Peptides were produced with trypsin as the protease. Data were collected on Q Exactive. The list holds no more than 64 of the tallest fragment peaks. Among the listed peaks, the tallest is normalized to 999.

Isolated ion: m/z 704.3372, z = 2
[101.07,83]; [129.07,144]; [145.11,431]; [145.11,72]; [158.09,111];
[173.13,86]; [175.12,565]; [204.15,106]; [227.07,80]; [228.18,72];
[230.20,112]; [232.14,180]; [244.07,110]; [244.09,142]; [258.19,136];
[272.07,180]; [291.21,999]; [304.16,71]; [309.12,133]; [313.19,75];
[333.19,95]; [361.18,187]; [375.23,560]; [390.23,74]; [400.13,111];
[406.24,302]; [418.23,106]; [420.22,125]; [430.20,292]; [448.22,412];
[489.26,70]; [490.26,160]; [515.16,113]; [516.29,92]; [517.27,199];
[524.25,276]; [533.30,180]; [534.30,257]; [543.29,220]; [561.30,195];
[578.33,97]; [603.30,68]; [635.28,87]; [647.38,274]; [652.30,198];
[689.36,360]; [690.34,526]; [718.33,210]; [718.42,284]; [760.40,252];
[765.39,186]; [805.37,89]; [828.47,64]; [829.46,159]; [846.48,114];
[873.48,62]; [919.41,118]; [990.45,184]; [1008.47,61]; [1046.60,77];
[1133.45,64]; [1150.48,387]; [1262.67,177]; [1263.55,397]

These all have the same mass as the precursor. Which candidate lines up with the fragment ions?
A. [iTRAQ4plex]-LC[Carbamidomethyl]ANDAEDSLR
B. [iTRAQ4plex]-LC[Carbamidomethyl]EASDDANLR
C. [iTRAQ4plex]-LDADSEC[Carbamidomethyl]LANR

A, i.e. [iTRAQ4plex]-LC[Carbamidomethyl]ANDAEDSLR. Matched fragment ions of the b and y series: 13 for A, 5 for B and 3 for C.

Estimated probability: 0.99
Marked peaks:
* 175.12 = y1+
* 375.23 = y3+
* 690.34 = y6+
* 145.11 = tag ion
* 1150.48 = y10+
* 718.33 = b5+
* 990.45 = y9+
* 490.26 = y4+
* 258.19 = b1+
* 919.41 = y8+
* 230.20 = a1+
* 158.09 = y1-NH3+
* 418.23 = b2+
* 805.37 = y7+
* 390.23 = a2+
* 489.26 = b3+
* 603.30 = b4+
* 1133.45 = y10-NH3+